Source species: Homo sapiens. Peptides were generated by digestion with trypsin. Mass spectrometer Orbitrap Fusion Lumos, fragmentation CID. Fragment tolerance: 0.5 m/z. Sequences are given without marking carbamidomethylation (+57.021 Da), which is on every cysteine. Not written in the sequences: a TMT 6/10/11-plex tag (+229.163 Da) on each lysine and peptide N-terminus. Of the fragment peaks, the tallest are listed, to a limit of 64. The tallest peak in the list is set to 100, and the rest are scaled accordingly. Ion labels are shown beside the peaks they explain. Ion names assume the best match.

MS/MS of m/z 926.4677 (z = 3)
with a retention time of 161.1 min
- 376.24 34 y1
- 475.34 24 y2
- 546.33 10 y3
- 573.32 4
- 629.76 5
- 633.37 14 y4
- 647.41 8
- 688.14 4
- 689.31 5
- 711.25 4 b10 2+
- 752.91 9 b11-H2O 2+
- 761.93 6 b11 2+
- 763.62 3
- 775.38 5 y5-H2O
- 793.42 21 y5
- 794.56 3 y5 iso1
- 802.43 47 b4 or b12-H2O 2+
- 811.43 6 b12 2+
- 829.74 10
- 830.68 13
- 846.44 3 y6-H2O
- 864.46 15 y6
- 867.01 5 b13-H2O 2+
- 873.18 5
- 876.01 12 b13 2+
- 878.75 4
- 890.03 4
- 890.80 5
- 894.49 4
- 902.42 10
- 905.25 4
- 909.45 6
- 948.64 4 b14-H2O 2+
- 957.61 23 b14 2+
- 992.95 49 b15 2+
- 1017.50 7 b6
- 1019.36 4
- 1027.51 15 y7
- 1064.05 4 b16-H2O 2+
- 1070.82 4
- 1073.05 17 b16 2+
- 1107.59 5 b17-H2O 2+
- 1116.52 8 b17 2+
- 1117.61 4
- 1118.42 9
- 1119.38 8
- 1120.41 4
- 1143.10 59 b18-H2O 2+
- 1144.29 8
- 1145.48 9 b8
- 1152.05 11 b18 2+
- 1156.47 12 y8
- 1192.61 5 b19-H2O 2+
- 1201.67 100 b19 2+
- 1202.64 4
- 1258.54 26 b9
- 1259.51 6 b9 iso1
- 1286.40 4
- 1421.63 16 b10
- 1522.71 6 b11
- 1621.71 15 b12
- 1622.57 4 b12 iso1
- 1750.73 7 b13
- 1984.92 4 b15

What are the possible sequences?
WEEQSQGAIYTVEYACSAVK, probability 0.99

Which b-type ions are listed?
b6, b8, b9, b10, b11, b12, b13, b14, b15, b16, b17, b18 and b19.

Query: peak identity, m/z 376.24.
The peak at m/z 376.24 is y1: the last residue (K), charge 1+.